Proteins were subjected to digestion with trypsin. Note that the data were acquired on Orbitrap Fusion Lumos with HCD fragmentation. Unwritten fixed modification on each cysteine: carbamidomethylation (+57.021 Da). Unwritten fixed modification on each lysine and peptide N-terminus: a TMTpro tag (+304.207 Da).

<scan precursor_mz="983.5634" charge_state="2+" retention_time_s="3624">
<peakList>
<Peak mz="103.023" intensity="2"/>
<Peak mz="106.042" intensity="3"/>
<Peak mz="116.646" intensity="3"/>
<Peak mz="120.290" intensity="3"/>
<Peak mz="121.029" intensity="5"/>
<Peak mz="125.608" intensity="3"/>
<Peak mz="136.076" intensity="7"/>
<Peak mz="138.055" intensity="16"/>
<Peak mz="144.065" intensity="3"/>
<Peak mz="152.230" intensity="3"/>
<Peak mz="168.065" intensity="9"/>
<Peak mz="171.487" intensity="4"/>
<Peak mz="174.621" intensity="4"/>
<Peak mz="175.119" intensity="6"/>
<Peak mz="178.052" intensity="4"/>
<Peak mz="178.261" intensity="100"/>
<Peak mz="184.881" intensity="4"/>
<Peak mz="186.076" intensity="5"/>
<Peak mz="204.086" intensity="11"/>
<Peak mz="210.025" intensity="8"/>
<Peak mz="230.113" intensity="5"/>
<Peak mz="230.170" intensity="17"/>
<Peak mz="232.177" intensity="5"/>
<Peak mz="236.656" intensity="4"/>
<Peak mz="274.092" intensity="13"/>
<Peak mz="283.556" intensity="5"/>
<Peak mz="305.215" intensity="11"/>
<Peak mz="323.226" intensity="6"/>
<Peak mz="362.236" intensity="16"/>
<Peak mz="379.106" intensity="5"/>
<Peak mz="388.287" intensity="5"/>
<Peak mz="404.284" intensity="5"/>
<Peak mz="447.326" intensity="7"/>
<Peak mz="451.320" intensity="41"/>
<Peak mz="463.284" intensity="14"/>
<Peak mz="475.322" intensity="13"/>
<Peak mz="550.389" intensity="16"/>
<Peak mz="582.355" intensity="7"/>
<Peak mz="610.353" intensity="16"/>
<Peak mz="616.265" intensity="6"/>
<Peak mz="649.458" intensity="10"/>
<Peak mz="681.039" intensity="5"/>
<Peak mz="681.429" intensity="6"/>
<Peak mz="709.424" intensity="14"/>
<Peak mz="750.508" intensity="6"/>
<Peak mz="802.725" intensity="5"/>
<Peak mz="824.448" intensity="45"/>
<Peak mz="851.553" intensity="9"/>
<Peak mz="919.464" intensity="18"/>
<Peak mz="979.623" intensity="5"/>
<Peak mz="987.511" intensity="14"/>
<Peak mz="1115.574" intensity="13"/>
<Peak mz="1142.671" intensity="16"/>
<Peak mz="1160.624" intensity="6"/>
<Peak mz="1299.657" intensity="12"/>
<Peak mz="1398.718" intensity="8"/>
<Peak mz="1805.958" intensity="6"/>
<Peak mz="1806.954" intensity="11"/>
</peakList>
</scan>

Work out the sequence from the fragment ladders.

The neutral mass is 1965.112 Da for the 2+ precursor at m/z 983.5634.

y series (read from the C-terminus; start 19.018, water plus a proton):
y1 451.320: +432.302 = K(+304.21)
y2 550.389: +99.069 = V
y3 649.458: +99.069 = V
y4 750.508: +101.050 = T
y5 851.553: +101.045 = T
y7 1142.671: +291.118 = a gap that may be Q + Y (this step gives no order)
Subtracting the last y ion from MH+: 823.45 = a gap, left open

Here is the b series, read from the N-terminus and starting from a proton (1.007):
b1 362.236: +361.229 = G with the terminal +304.21
b2 463.284: +101.048 = T
b3 610.353: +147.069 = F
b4 709.424: +99.071 = V
b5 824.448: +115.024 = D
b6 987.511: +163.063 = Y
b7 1115.574: +128.063 = Q

The peptide comes out as GTFVDYQTTVVK, calculated mass 1965.107 Da.

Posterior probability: 0.99
Assignments:
136.08,immonium Y
230.11,internal-QT
305.22,whole tag
362.24,b1
451.32,y1
463.28,b2
550.39,y2
582.36,a3
610.35,b3
649.46,y3
681.43,a4
709.42,b4
750.51,y4
824.45,b5
851.55,y5
987.51,b6
1115.57,b7
1142.67,y7
1299.66,b9-H2O
1398.72,b10-H2O